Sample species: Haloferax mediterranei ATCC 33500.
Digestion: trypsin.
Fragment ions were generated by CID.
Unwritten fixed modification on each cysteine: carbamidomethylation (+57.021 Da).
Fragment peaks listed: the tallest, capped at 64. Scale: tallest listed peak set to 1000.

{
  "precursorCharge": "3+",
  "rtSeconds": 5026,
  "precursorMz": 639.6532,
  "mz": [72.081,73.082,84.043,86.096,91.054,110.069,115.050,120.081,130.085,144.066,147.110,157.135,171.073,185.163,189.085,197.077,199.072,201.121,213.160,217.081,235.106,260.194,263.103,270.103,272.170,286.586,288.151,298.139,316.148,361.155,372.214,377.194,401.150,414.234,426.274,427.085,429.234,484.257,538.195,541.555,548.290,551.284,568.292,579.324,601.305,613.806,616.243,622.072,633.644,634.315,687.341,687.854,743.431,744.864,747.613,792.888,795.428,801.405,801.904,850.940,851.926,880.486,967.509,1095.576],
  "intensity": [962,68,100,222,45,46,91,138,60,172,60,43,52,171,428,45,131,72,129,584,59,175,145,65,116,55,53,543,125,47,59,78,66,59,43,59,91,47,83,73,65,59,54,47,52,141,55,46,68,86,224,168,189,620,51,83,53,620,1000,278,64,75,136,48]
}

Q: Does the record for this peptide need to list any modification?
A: None to report.

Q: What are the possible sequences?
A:
- DTVLDFMQSHPVASELK | 99%

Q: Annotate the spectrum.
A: 72.081: V immonium, 84.043: E-H2O immonium, 86.096: L/I immonium, 110.069: H immonium, 120.081: F immonium, 130.085: y1-NH3, 147.110: y1, 185.163: int VL-CO, 189.085: a2, 199.072: b2-H2O, 201.121: int TV, 213.160: int VL, 217.081: b2, 235.106: int DF-CO, 260.194: y2, 263.103: int DF, 288.151: a3, 298.139: b3-H2O, 316.148: b3, 372.214: y7^2, 429.234: b4, 484.257: y9^2, 548.290: y10^2, 601.305: y16^3, 613.806: y11^2, 633.644: parent-H2O^3, 687.341: y12^2, 743.431: y7, 744.864: y13^2, 792.888: y14-NH3^2, 801.405: y14^2, 801.904: y14^2 iso1, 850.940: y15^2, 880.486: y8, 967.509: y9, 1095.576: y10